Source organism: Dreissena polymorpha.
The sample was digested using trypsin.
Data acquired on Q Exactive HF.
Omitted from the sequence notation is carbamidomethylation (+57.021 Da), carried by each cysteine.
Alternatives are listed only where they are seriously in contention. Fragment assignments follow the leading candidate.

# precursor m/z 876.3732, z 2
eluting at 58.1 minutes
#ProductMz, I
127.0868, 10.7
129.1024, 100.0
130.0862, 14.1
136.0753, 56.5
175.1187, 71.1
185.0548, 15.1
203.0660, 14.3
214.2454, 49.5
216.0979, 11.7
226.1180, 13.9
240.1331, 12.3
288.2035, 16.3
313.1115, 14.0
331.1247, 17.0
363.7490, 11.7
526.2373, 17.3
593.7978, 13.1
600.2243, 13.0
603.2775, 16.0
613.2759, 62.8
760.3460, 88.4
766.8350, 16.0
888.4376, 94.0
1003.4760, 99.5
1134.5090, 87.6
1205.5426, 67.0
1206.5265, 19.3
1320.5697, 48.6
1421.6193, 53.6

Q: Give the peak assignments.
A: 175.1187 y_1 +R | 613.2759 y_5 | 760.3460 y_6 +F | 888.4376 y_7 +K | 1134.5090 y_9 +MD | 1205.5426 y_10 +A | 603.2775 y_10(2+) | 1320.5697 y_11 +D | 1421.6193 y_12 +T | 203.0660 b_2 +DS | 331.1247 b_3 +Q | 766.8350 y_13-NH3(2+) | 185.0548 b_2-H2O | 313.1115 b_3-H2O | 600.2243 b_6-H2O | 216.0979 internal SQ | 136.0753 immonium Y

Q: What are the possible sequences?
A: DSQTDAMDKFSGYMR
P(correct): 0.99

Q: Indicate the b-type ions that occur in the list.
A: b2 and b3.

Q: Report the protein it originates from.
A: Sphingomyelin phosphodiesterase (DPMN_009325, A0A9D4RXY7), residues 304 to 318.

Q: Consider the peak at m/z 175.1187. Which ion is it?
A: You are looking at y_1 at m/z 175.1187, which corresponds to the last residue (R), charge 1+.